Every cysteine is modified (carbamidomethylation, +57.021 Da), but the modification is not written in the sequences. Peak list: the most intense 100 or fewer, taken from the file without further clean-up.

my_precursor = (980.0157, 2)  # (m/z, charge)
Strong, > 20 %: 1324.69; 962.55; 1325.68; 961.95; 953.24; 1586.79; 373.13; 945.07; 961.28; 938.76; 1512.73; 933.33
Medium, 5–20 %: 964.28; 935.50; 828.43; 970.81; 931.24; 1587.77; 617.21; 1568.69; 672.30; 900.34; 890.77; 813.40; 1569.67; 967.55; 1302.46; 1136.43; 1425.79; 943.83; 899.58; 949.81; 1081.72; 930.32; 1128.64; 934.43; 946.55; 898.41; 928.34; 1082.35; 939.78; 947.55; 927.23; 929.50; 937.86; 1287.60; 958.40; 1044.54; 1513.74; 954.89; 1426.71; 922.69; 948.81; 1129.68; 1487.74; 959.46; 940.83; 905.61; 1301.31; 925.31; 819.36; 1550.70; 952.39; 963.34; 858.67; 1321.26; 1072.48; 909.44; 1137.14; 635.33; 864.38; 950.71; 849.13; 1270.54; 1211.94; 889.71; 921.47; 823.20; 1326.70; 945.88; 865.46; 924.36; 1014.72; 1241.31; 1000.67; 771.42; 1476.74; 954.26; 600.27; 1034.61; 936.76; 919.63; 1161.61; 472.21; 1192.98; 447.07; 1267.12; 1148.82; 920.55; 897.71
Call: FDALSTPVNWGVSIVPEK (99%)
PTMs: none | Mass error: +1.0 ppm | Backbone bonds with an ion: 10 of 17
Assignments: 373.13 [y3], 447.07 [b4], 472.21 [y4], 617.21 [b6-H2O], 635.33 [b6], 672.30 [y6], 771.42 [y7], 813.40 [b8-H2O or y15^2], 828.43 [y8], 849.13 [y16^2], 928.34 [b9-NH3], 970.81 [parent-H2O^2], 1128.64 [y10], 1129.68 [y10 13C], 1270.54 [b12-NH3], 1287.60 [b12], 1324.69 [y12], 1325.68 [y12 13C], 1425.79 [y13], 1426.71 [y13 13C], 1487.74 [b14], 1512.73 [y14], 1513.74 [y14 13C], 1568.69 [b15-H2O], 1569.67 [b15-H2O 13C], 1586.79 [b15], 1587.77 [b15 13C]

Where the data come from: Peptides were generated by digestion with trypsin. Fragmented using CID. Fragment m/z values are accurate only to about 0.5.